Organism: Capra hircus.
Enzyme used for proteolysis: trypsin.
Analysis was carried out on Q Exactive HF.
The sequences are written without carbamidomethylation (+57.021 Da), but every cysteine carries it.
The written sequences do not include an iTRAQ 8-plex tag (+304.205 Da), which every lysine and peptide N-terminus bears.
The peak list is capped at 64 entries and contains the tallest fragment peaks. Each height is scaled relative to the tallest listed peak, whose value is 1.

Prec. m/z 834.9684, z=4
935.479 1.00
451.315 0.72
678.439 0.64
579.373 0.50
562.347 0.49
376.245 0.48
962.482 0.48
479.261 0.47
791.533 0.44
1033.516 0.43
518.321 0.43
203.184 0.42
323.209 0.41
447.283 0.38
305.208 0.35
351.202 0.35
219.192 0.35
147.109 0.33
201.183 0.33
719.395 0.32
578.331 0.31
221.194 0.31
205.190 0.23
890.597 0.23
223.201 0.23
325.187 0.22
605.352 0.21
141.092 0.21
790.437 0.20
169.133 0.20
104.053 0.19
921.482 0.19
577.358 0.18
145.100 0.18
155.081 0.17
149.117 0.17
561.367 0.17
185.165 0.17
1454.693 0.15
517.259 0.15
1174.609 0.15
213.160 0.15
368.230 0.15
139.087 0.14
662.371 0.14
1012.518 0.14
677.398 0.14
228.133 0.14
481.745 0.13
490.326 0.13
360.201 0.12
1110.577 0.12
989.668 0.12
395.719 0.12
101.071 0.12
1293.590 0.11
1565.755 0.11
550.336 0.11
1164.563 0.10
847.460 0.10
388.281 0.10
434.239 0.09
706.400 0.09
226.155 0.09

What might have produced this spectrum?
AAASGGAGDAMESGKPGPVQVVLVQK (prob. 0.99)

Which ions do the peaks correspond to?
451.315 (y1); 579.373 (y2); 678.439 (y3); 791.533 (y4); 890.597 (y5); 989.668 (y6); 376.245 (b1); 447.283 (b2); 518.321 (b3); 605.352 (b4); 662.371 (b5); 719.395 (b6); 790.437 (b7); 847.460 (b8); 962.482 (b9); 1033.516 (b10); 1164.563 (b11); 1293.590 (b12); 935.479 (b15^2); 1012.518 (b17^2); 1110.577 (b19^2); 1174.609 (b20^2); 561.367 (y2-H2O); 562.347 (y2-NH3); 490.326 (a3); 577.358 (a4); 155.081 (int PG); 185.165 (int VL-CO); 213.160 (int VL); 228.133 (int VQ); 325.187 (int PVQ); 351.202 (int PGPV); 479.261 (int PGPVQ); 578.331 (int PGPVQV); 706.400 (int ESGK); 101.071 (immonium Q); 104.053 (immonium M)

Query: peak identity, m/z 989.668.
The ion observed at m/z 989.668 is y6. It represents the last 6 residues (VVLVQK), charge 1+.

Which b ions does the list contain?
b1, b2, b3, b4, b5, b6, b7, b8, b9, b10, b11, b12, b15, b17, b19 and b20.

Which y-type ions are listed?
y1, y2, y3, y4, y5 and y6.

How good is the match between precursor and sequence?
That is an error of -5.8 ppm, since the calculated m/z is 834.9733.